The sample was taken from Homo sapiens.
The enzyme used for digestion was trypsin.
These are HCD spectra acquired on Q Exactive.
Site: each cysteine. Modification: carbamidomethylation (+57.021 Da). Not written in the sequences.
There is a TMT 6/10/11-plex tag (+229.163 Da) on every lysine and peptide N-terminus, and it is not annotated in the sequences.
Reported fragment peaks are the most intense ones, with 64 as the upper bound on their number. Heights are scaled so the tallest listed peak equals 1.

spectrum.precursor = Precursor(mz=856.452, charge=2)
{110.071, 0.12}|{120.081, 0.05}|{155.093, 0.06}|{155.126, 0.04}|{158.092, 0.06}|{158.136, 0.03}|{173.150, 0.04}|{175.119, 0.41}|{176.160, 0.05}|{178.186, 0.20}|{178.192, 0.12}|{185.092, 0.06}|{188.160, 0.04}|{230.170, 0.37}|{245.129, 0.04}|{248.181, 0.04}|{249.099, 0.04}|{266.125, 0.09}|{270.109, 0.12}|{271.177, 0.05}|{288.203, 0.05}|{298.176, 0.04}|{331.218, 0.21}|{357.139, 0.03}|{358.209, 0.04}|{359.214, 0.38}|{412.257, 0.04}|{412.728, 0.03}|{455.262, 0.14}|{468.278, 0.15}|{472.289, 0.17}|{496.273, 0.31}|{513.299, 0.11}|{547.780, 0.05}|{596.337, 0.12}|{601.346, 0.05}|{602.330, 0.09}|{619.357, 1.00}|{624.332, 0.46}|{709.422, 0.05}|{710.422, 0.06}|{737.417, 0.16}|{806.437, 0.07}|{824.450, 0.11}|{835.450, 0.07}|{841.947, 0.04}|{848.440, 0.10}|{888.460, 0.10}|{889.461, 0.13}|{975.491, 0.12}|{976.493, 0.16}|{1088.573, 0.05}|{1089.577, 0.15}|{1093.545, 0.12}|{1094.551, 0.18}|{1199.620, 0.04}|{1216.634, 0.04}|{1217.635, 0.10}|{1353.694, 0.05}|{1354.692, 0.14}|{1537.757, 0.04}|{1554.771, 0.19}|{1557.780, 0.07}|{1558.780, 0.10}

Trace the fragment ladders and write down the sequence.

With m/z 856.452 and charge 2+, the precursor has a neutral mass of 1710.889 Da.

y series, C-terminal end first, starting from the mass of water plus a proton (19.018):
y1 175.119: +156.101 = R
y2 288.203: +113.084 = L/I
y4 472.289: +184.086 = maybe P + S; order not shown
y5 619.357: +147.068 = F
y? 888.460: +269.103 = an unread stretch
y? 975.491: +87.031 = S
y? 1088.573: +113.082 = L/I
y? 1216.634: +128.061 = Q
y? 1353.694: +137.060 = H
Remaining mass between the last y ion and MH+: 358.20 = E with the terminal +229.16

For the b series, read from the N-terminus and start from a proton (1.007):
b1 359.214: +358.207 = E with the terminal +229.16
b2 496.273: +137.059 = H
b3 624.332: +128.059 = Q
b4 737.417: +113.085 = L/I
b5 824.450: +87.033 = S
b? 1093.545: +269.095 = an unread stretch

Partial sequence: EHQLS<269.095>F<184.086>LR. L is written for L/I.

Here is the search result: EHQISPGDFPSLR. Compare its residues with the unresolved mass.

269.095 Da is PGD, whose residues add up to 269.101.
184.086 Da is PS, whose residues add up to 184.085.
Calculated mass 1710.889 Da; observed 1710.889 Da.

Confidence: 99%
Fragment assignments: immonium H (110.07) | immonium F (120.08) | y1-NH3 (158.09) | y1 (175.12) | int. SP (185.09) | cleaved tag (230.17) | int. FP (245.13) | int. HQ (266.13) | int. PGD (270.11) | y2-NH3 (271.18) | y2 (288.20) | int. ISP (298.18) | a1 (331.22) | int. SPGD (357.14) | y3-NH3 (358.21) | b1 (359.21) | y4-NH3 (455.26) | a2 (468.28) | y4 (472.29) | b2 (496.27) | a3 (596.34) | y5-H2O (601.35) | y5-NH3 (602.33) | y5 (619.36) | b3 (624.33) | a4 (709.42) | b4 (737.42) | b5-H2O (806.44) | b5 (824.45) | y8 (888.46) | y9 (975.49) | y10 (1088.57) | b8 (1093.55) | y11 (1216.63) | y12 (1353.69)